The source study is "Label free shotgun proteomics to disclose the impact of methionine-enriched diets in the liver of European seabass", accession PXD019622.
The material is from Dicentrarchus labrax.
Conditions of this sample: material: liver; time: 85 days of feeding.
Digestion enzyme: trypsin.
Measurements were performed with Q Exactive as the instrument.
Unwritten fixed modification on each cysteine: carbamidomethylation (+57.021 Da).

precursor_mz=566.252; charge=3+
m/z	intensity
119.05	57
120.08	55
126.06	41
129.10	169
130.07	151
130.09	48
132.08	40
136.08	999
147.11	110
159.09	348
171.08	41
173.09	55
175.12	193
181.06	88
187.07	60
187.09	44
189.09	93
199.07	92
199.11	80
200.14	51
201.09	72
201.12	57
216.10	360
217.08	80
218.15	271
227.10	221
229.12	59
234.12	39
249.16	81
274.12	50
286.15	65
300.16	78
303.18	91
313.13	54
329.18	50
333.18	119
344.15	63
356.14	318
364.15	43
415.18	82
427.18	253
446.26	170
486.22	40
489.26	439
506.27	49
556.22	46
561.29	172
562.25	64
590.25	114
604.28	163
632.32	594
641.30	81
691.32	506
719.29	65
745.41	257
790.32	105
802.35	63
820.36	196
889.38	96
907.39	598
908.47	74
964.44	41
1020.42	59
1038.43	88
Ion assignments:
175.12  y1+
303.18  y2+
489.26  y3+
604.28  y4+
691.32  y5+
820.36  y6+
907.39  y7+
1038.43  y8+
216.10  b2+
329.18  b3+
286.15  y2-NH3+
802.35  y6-H2O+
889.38  y7-H2O+
1020.42  y8-H2O+
199.07  b2-NH3+
641.30  b6-H2O+
159.09  Imm-W
Proposed peptide: SQLGSWMSESDWQR
Reliability: almost certain
Other possibilities: -
Mods: none | Molecular formula: C72H105N21O25S | Monoisotopic mass: 1695.7311 Da | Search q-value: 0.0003 | Measured neutral mass: 1695.734 Da